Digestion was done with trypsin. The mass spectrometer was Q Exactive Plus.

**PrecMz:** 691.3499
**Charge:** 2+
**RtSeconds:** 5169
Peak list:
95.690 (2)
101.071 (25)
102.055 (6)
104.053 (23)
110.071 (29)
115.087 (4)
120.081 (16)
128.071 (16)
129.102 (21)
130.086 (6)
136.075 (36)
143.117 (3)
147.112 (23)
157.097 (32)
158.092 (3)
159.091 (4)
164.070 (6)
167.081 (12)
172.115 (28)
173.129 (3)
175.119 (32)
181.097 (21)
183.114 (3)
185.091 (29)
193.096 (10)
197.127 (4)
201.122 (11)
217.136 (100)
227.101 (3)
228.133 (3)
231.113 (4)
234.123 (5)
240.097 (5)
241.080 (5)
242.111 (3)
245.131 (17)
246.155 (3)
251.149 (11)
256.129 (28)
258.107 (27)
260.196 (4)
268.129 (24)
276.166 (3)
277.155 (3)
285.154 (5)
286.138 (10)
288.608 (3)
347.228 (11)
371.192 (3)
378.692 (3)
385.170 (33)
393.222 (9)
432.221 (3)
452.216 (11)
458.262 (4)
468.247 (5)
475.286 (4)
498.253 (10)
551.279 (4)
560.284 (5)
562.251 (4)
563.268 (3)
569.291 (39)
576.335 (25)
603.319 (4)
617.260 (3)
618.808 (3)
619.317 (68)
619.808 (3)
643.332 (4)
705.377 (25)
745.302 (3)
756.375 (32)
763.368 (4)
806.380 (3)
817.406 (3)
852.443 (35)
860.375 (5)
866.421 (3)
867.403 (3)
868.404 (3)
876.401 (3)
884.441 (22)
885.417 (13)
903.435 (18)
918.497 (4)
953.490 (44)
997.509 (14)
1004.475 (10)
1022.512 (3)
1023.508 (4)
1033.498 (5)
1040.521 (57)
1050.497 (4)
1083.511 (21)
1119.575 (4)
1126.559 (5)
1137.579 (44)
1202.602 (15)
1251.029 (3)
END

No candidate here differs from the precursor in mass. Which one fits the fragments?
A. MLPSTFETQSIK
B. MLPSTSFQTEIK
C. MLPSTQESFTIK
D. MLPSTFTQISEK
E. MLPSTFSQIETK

Pick A, MLPSTFETQSIK.

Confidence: 0.90
Fragment ions: imm(Q) 101.071 | imm(E) 102.055 | imm(M) 104.053 | imm(F) 120.081 | y1-18 129.102 | y1-17 130.086 | y1 147.112 | a2 217.136 | b2 245.131 | y2 260.196 | int PST-18 268.129 | int PST 286.138 | y3 347.228 | y4-17 458.262 | y8-18(2+) 468.247 | y4 475.286 | y10-18(2+) 560.284 | int PSTFE 562.251 | y10(2+) 569.291 | y5 576.335 | y6 705.377 | b7 806.380 | y7 852.443 | y8 953.490 | y9-18 1022.512 | y9-18 13C 1023.508 | y9 1040.521 | y10 1137.579